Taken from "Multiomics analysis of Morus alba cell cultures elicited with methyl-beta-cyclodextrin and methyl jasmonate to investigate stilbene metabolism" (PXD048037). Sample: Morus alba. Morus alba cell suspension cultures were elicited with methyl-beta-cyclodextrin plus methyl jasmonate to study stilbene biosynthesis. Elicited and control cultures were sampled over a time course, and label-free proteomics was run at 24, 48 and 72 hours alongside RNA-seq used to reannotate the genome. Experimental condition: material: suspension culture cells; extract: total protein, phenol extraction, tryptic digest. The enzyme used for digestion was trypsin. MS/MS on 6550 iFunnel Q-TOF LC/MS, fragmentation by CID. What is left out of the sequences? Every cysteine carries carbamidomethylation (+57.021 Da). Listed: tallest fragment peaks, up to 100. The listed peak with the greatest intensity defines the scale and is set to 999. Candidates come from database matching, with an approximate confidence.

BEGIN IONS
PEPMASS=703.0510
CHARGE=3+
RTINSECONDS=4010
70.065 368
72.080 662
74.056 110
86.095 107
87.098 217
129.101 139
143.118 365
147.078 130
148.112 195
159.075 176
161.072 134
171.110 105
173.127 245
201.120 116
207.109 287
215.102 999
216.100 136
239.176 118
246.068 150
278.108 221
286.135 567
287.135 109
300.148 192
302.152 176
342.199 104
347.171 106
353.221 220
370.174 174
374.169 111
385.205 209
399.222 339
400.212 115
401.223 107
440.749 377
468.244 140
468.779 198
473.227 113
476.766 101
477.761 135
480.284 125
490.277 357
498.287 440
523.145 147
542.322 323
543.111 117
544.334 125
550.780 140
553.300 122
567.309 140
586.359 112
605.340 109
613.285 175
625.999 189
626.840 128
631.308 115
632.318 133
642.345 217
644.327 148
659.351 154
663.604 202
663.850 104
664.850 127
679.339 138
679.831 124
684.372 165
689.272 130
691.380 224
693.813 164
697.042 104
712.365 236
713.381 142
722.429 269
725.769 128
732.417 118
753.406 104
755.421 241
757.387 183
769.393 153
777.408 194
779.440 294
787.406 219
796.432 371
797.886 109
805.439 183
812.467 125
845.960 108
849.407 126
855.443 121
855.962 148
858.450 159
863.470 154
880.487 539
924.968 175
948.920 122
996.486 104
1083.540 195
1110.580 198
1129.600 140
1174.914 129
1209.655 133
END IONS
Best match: VDALVSGIGTGGTVTGAGKYLK(carb)
Probability correct: 0.70
Other candidates: VDALVSGIGTGGTVTGAGK(carb)YLK, 0.20
Protein match: Cysteine synthase (L484_006184, W9QVD8)
Position in protein: 176-197
Precursor neutral mass: 2106.131 Da
Peak annotations, assuming the first: Imm-V (72.080), Imm-L/I (86.095), b2 (215.102), b3 (286.135), internal TGAG (287.135), b4 (399.222), y8 2+ (440.749), b5-H2O (480.284), y9 2+ (490.277), b5 (498.287), b6-H2O (567.309), b7 (642.345), precursor-H2O 3+ (697.042), y6 (722.429), y16-NH3 2+ (753.406), b8 (755.421), y7 (779.440), y17-H2O 2+ (796.432), y17 2+ (805.439), b9 (812.467), y18-H2O 2+ (845.960), y8-NH3 (863.470), y8 (880.487), b13-H2O (1110.580), b14-H2O (1209.655)